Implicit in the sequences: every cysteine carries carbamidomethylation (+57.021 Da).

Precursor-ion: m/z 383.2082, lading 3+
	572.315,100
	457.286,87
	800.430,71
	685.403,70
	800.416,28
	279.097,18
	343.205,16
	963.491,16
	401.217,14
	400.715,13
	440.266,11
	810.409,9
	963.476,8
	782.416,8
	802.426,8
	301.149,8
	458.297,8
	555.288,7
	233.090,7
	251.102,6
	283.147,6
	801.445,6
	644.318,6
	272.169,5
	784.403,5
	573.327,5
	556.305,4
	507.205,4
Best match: ALYDLN[Deamidated]GKPR
ID confidence: very high
Formula: C51H82N14O16
Calculated mass: 1146.6033 Da
Precursor error: -0.5 ppm
Cleavages seen: 6 of 9
Measured neutral mass: 1146.603 Da
Annotated peaks: 272.169: y2 +PR | 457.286: y4 +GK | 572.315: y5 +N[Deamidated] | 685.403: y6 +L | 343.205: y6++ | 800.430: y7 +D | 400.715: y7++ | 963.491: y8 +Y | 440.266: y4-NH3 | 555.288: y5-NH3 | 782.416: y7-H2O | 251.102: int. YD-CO | 279.097: int. YD | 301.149: int. N[Deamidated]GK

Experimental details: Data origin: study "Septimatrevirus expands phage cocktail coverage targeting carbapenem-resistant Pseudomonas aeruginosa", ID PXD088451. Digest: trypsin. Measured on timsTOF HT.